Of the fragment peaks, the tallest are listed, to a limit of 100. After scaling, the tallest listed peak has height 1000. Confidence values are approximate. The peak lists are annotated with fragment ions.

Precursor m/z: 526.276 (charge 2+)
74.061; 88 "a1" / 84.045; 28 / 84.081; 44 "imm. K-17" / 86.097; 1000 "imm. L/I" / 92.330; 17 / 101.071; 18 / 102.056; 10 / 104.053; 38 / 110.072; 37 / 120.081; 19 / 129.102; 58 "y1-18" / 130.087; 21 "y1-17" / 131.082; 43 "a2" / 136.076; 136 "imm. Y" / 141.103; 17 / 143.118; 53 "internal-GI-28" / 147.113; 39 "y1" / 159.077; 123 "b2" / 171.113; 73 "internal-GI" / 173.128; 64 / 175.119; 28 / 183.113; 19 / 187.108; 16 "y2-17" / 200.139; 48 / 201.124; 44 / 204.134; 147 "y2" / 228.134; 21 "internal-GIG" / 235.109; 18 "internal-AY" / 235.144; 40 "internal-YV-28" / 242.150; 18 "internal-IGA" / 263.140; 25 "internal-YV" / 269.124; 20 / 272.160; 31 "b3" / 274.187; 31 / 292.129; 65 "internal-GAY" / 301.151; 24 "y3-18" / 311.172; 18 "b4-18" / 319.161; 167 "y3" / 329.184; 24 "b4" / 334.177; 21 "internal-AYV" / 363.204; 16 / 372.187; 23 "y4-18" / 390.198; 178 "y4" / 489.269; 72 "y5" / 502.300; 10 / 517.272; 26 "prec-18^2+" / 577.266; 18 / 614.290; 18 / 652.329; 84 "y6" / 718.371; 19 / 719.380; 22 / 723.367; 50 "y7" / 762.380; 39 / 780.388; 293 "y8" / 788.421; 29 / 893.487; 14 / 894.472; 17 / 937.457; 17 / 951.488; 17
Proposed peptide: TGIGAYVAN[Deamidated]GK - secure, 99%
Mods: deamidation on N9; Theoretical neutral mass: 1050.5346 Da; Bond coverage: 9 of 10; Order not fixed by the main ion series: T1-G2

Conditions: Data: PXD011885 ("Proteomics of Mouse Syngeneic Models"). Origin (species): Mus musculus. Sample conditions: strain: 4T1; tumor type: breast cancer; extract: membrane-enriched fraction. Proteins were cut into peptides with trypsin. Acquisition: HCD on Q Exactive.